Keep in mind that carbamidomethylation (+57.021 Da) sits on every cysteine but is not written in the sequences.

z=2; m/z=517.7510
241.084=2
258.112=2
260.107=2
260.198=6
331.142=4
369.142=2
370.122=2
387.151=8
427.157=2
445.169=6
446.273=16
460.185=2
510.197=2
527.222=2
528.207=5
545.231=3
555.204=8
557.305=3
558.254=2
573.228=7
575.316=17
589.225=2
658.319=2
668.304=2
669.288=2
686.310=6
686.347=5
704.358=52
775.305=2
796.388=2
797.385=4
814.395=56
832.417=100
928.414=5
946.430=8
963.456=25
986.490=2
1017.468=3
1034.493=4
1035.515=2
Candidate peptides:
  AMQEEWLK	almost certain
Modifications: none | Elemental formula: C46H71N11O14S | Calculated monoisotopic mass: 1033.4903 Da | Precursor error: -2.7 ppm | Cleavages seen: 6 of 7
Fragment matches: {"260.107": "internal MQ", "260.198": "y2", "331.142": "b3", "369.142": "internal QEE-H2O", "387.151": "internal QEE", "427.157": "internal EEW-H2O", "445.169": "internal EEW", "446.273": "y3", "460.185": "b4", "557.305": "y4-H2O", "558.254": "internal EEWL", "573.228": "internal QEEW", "575.316": "y4", "589.225": "b5", "686.347": "y5-H2O", "704.358": "y5", "775.305": "b6", "832.417": "y6", "946.430": "y7-NH3", "963.456": "y7", "1034.493": "precursor"}

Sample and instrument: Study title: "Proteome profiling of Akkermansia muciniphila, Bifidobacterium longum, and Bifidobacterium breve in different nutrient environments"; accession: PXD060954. Species: Akkermansia muciniphila ATCC BAA-835. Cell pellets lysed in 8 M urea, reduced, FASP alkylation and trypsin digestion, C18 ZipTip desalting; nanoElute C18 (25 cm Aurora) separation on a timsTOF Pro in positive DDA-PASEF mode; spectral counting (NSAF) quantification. Sample conditions: strain: ATCC BAA-835; treatment: monoculture; medium: BHI base medium; material: cell pellet; time: 24 h. enzyme=trypsin. Mass spectrometer used: timsTOF Pro.